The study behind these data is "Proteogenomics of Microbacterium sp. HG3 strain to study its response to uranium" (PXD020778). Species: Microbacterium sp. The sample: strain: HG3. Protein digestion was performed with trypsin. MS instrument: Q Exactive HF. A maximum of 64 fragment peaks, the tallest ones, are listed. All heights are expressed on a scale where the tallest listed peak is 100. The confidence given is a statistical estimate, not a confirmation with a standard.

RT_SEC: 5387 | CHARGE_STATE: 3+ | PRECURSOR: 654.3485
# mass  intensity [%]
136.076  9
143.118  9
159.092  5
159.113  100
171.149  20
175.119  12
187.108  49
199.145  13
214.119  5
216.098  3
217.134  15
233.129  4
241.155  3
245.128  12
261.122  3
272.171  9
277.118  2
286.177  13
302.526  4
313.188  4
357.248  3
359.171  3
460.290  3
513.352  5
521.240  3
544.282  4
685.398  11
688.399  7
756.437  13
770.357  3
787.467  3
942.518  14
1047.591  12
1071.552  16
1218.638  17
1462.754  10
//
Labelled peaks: y3+ 357.248 | y4+ 513.352 | y6+ 685.398 | y7+ 756.437 | y8+ 942.518 | y9+ 1071.552 | y10+ 1218.638 | y12+ 1462.754 | b2+ 187.108 | b3+ 286.177 | a2+ 159.113 | internal VV-CO 171.149 | internal VV 199.145 | internal VN 214.119 | internal PF-CO 217.134 | internal PF 245.128 | internal FE 277.118 | internal VVN 313.188 | internal NPF 359.171 | internal PFFE 521.240 | imm. W 159.092
Peptide call: SVVVNPFFEWAGDRPLK
Assignment confidence: 99%
Alternatives: none found
Mods: none; Mass error: +1.5 ppm; Bond coverage: 10 of 16; Neutral mass: 1960.024 Da; Order not fixed by the main ion series: S1-V2, V4-N5, P6-F7, G12-D13, P15-K17
Another precursor seems to contribute: NTLGIEASGAPYVDLATLR (3+), giving y1+ 175.119 | b2+ 216.098 | y4+ 460.290 | y6+ 688.399 | y7+ 787.467 | y9+ 1047.591